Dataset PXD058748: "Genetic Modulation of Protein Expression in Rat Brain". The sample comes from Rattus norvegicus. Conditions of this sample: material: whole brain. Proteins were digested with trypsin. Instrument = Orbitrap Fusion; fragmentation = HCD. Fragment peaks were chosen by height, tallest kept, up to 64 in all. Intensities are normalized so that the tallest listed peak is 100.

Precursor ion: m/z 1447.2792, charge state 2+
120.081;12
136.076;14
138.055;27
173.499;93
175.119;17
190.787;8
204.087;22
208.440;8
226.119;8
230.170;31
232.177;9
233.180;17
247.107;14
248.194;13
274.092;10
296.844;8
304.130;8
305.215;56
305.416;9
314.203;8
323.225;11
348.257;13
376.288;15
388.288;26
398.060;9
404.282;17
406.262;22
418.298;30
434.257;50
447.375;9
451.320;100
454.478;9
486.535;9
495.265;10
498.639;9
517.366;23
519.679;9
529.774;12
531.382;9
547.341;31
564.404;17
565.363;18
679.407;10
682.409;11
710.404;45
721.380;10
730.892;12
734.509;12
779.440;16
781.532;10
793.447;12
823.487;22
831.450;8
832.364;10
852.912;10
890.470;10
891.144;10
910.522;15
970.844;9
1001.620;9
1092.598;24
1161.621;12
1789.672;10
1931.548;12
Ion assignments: [(451.320, "y1 +K(tmtpro)"), (565.363, "y2 +N"), (679.407, "y3 +N"), (793.447, "y4 +N"), (1092.598, "y7 +GLE"), (434.257, "b1 +(tmtpro)-E"), (547.341, "b2 +L"), (710.404, "b3 +Y"), (823.487, "b4 +L"), (910.522, "b5 +S"), (1161.621, "b7 +HN"), (730.892, "b10²⁺ +GIE"), (406.262, "a1"), (682.409, "a3"), (136.076, "Imm-Y"), (305.215, "cleaved tag")]
Ranked matches:
1) (tmtpro)-ELYLSHNGIEVIEGLENNNK(tmtpro): very high
Calculated mass: 2892.5478 Da
Bonds covered: 12 of 19